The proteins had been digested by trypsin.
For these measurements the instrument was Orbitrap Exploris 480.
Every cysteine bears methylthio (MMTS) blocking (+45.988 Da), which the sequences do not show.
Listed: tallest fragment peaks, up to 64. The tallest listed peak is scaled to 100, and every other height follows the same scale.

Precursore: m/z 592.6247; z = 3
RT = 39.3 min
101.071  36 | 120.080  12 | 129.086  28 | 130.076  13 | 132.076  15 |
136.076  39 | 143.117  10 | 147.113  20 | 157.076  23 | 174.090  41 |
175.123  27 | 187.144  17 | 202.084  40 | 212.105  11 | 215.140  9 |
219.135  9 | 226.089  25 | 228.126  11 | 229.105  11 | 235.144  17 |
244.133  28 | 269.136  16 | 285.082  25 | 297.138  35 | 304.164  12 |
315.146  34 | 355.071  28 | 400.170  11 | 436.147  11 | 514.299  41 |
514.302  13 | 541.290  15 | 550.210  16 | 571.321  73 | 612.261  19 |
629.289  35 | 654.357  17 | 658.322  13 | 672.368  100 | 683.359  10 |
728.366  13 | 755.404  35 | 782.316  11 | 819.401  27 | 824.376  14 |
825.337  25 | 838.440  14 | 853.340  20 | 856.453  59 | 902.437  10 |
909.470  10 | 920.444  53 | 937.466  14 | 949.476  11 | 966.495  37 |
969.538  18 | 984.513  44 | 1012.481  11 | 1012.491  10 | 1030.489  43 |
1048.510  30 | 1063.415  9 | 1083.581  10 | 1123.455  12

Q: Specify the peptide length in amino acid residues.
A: Length: 16 residues.

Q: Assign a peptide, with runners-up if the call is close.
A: NSIENAVQTM(ox)TGPLER (99%)

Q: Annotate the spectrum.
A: 101.071 (immonium Q); 174.090 (a2); 202.084 (b2); 304.164 (y2); 514.299 (y4); 571.321 (y5); 612.261 (b6-NH3); 629.289 (b6); 654.357 (y6-H2O); 658.322 (y12-NH3^2); 672.368 (y6); 728.366 (b7); 755.404 (y7-CH4SO); 819.401 (y7); 856.453 (y8-CH4SO); 902.437 (y8-H2O); 920.444 (y8); 984.513 (y9-CH4SO); 1030.489 (y9-H2O); 1048.510 (y9); 1083.581 (y10-CH4SO)

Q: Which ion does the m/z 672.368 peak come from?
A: You are looking at y6 at m/z 672.368, which corresponds to the last 6 residues (TGPLER), charge 1+.

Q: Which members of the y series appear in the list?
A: y2, y4, y5, y6, y7, y8 and y9.